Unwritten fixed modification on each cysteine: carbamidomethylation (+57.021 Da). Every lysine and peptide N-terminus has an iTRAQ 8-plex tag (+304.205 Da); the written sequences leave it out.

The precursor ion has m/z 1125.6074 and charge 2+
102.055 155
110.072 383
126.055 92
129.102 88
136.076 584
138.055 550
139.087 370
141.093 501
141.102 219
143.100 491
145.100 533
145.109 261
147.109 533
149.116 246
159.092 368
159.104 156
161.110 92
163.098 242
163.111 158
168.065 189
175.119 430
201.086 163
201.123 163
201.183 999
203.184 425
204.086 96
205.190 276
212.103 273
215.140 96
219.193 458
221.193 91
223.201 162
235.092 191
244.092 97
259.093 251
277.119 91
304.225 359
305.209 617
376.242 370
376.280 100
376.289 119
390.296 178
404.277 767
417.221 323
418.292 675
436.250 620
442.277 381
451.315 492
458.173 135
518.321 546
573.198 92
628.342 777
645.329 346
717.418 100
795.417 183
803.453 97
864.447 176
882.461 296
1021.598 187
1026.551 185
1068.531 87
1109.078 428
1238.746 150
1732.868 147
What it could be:
1. VNPTVFFDIAVDGEPLGR [highly likely, 90%]
Theoretical neutral mass: 2249.1999 Da
Mass error: +0.2 ppm
Matched intensity: 21%
Bond coverage: 6 of 17
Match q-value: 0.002
Protein: Peptidyl-prolyl cis-trans isomerase A (PPIA, P62937)
Location: 2-19
Taxon: Homo sapiens
Neutral mass: 2249.200 Da
Order not fixed by the main ion series: P3-D8, I9-D12, G13-E14, P15-G17
Peak identities: y1 (175.119); y4 (442.277); y6 (628.342); y10 (1026.551); y16 (1732.868); b1 (404.277); b2 (518.321); a1 (376.289); imm(E) (102.055); tag ion (305.209)

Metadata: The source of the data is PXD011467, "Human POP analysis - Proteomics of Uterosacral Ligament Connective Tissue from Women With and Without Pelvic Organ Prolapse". The sample analysed here came from Homo sapiens. Sample conditions: material: uterosacral ligament connective tissue. Cleaved with trypsin. Spectra from Q Exactive.